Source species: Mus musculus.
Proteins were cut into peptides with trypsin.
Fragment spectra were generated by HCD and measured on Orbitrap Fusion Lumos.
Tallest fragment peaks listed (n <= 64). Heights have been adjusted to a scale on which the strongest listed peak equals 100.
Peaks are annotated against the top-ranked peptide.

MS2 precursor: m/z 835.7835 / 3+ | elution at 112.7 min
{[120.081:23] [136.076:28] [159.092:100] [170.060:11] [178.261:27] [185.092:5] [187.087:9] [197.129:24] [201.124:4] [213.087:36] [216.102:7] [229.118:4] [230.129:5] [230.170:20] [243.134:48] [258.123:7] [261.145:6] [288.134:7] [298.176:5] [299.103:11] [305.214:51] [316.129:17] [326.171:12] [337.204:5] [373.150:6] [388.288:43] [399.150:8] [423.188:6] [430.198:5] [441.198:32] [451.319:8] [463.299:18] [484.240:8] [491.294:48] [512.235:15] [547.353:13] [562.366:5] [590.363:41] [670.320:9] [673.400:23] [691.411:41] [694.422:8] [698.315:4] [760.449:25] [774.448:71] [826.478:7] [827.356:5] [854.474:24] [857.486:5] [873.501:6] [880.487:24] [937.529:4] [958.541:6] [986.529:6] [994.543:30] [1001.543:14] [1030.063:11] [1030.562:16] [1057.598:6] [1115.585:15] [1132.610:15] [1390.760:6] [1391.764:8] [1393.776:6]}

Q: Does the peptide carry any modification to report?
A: Yes: a TMTpro tag on the N-terminus and a TMTpro tag on K7.

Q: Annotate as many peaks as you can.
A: y2 +EL = 261.15 | y9 = 1390.76 | b1 +[TMTpro]-W = 491.29 | b2 +V = 590.36 | b3 +T = 691.41 | b4 +Y = 854.47 | b5 +F = 1001.54 | b6 +N = 1115.59 | b7 2+ +K[TMTpro] = 774.45 | b9 2+ +PD = 880.49 | b11 2+ +ID = 994.54 | b12 2+ +A = 1030.06 | y2-H2O = 243.13 | b3-H2O = 673.40 | a1 = 463.30 | a2 = 562.37 | a4 = 826.48 | internal PD-CO = 185.09 | internal VT = 201.12 | internal PD = 213.09 | internal DI = 229.12 | internal AW-CO = 230.13 | internal AW = 258.12 | internal WE-CO = 288.13 | internal WE = 316.13 | internal PDI = 326.17 | internal DAW = 373.15 | internal PDID = 441.20 | internal PDIDA = 512.24 | internal NK[TMTpro] = 547.35 | internal FNK[TMTpro] = 694.42 | internal PDIDAW = 698.32 | internal YFNK[TMTpro] = 857.49 | immonium F = 120.08 | immonium Y = 136.08 | immonium W = 159.09 | intact tag = 305.21 | b12 2+ M+1 = 1030.56 | y9 M+1 = 1391.76

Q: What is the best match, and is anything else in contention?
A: [TMTpro]-WVTYFNK[TMTpro]PDIDAWEL [near certain, 99%]

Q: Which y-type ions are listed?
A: y2 and y9.

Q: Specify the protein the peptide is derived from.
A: Cytochrome c oxidase subunit 5A, mitochondrial (Cox5a, P12787), residues 52 to 66.